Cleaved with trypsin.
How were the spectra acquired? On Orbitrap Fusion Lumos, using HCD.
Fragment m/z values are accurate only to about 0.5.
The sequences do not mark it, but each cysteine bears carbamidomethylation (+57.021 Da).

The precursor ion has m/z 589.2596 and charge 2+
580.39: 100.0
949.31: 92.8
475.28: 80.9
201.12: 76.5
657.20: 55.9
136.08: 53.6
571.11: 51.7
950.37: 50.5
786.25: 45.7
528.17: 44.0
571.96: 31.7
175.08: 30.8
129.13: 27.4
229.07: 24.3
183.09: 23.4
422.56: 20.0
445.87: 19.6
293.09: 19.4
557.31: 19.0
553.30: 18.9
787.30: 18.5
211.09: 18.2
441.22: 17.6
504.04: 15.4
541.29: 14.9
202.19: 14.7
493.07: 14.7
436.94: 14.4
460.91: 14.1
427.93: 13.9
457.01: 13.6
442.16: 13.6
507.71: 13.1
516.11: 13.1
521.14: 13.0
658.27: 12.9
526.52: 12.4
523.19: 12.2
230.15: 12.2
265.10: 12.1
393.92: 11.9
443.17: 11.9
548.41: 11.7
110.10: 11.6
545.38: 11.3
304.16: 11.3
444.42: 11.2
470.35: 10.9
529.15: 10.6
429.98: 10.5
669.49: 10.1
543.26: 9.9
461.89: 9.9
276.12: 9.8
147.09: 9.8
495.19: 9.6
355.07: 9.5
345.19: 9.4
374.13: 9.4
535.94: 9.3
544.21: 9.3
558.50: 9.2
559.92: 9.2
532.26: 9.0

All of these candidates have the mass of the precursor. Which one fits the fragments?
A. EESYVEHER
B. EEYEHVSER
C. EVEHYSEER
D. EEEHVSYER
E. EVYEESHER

Final answer: E, EVYEESHER. Totals of matched b and y ions: 4 for A, 5 for B, 7 for C, 2 for D and 12 for E.

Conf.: 99%
Annotation:
580.39 prec-H2O++
949.31 y7
475.28 y7++
201.12 a2
657.20 y5
136.08 immonium Y
950.37 y7 iso1
786.25 y6
528.17 y4
175.08 y1
229.07 b2
787.30 y6 iso1
211.09 b2-H2O
441.22 y3
521.14 b4
658.27 y5 iso1
110.10 immonium H
304.16 y2
529.15 y4 iso1
374.13 b3-H2O